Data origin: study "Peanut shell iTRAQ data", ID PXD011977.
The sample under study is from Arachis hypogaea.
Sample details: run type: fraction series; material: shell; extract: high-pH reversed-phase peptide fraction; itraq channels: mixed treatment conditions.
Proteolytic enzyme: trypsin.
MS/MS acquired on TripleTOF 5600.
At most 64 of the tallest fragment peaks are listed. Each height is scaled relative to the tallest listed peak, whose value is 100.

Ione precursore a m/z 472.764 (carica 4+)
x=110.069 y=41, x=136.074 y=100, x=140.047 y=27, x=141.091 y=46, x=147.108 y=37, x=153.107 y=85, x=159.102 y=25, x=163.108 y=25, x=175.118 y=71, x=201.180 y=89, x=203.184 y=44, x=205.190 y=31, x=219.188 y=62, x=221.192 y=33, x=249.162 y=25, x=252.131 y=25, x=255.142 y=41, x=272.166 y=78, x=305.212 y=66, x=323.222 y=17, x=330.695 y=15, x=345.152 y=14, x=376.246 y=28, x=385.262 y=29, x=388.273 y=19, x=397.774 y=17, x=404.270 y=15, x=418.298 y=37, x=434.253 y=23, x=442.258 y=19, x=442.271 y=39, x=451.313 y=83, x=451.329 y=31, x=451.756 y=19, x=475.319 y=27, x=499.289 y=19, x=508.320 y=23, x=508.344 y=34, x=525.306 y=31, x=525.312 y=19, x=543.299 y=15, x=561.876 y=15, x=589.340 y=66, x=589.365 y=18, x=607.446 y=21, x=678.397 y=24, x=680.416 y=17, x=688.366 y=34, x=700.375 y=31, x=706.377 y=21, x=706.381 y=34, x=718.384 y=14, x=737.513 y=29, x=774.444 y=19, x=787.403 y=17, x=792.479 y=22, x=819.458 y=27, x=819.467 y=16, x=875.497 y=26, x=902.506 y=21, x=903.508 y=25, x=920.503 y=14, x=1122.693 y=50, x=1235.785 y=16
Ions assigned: 175.118 is y(1), 385.262 is y(3), 589.340 is y(5), 442.271 is b(1), 272.166 is b(2)^2, 706.381 is b(3), 819.467 is b(4), 920.503 is b(5), 255.142 is y(2)-NH3, 700.375 is y(6)-NH3, 525.306 is b(2)-H2O, 688.366 is b(3)-H2O, 902.506 is b(5)-H2O, 451.756 is b(5)-H2O^2, 678.397 is a(3), 110.069 is imm. H, 136.074 is imm. Y, 305.212 is tag ion
Sequences that fit:
* [iTRAQ8plex]-HTYITPPGQGFLPR, probability 0.99
Mods: an iTRAQ 8-plex tag on the N-terminus; Monoisotopic mass: 1887.0310 Da; Matched intensity: 36%; Backbone bonds with an ion: 8 of 13; Protein: N(6)-L-threonylcarbamoyladenine synthase (Ahy_A03g014794, A0A445DYX2); Taxon: Arachis hypogaea